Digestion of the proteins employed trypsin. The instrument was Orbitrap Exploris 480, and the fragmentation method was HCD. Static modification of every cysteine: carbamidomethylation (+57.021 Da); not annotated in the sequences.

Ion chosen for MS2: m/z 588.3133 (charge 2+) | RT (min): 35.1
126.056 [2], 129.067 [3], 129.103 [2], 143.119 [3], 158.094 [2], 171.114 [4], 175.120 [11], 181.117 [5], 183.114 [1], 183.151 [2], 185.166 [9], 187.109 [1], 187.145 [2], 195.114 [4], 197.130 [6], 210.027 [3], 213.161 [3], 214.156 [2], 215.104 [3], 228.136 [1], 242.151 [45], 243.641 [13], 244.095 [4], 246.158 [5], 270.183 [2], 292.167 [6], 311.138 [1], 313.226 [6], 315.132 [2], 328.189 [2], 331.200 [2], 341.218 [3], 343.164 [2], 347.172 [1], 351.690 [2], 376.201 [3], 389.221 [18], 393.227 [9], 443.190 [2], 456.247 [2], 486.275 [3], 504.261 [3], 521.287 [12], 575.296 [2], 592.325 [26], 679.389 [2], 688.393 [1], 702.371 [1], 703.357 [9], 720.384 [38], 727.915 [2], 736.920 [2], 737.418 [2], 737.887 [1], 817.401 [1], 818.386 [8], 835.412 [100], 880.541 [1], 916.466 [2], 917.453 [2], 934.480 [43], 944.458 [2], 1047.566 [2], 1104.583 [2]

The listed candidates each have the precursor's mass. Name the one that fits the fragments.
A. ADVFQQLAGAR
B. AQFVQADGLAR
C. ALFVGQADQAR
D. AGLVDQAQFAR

Answer: D

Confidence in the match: very high, 99%
Interpreted peaks: 175.120: y1 | 246.158: y2 | 393.227: y3 | 521.287: y4 | 592.325: y5 | 720.384: y6 | 835.412: y7 | 934.480: y8 | 1047.566: y9 | 1104.583: y10 | 129.067: b2 | 242.151: b3 | 341.218: b4 | 456.247: b5 | 158.094: y1-NH3 | 376.201: y3-NH3 | 504.261: y4-NH3 | 575.296: y5-NH3 | 703.357: y6-NH3 | 817.401: y7-H2O | 818.386: y7-NH3 | 916.466: y8-H2O | 917.453: y8-NH3 | 214.156: a3 | 313.226: a4 | 143.119: int(GL-CO) | 171.114: int(GL) | 185.166: int(LV-CO) | 187.109: int(VD-CO) | 213.161: int(LV) | 215.104: int(VD) | 244.095: int(DQ) | 270.183: int(GLV) | 315.132: int(DQA) | 328.189: int(LVD) | 343.164: int(VDQ) | 347.172: int(AQF) | 443.190: int(DQAQ)